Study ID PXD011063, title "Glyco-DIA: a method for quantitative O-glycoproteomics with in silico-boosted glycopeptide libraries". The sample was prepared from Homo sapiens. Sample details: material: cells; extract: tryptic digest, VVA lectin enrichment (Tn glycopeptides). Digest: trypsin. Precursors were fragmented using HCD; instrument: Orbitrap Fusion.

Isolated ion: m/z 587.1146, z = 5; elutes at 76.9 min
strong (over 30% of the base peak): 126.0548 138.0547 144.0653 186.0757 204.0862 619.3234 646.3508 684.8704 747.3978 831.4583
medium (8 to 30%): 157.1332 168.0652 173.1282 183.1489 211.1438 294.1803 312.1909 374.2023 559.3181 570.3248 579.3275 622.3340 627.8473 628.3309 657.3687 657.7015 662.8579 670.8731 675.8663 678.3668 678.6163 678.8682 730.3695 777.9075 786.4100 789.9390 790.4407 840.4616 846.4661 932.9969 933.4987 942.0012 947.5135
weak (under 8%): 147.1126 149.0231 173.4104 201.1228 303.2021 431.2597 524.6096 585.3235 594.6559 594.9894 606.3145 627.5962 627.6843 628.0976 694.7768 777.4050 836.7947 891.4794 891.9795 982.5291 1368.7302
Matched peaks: nothing assigned
Proposed peptides: none found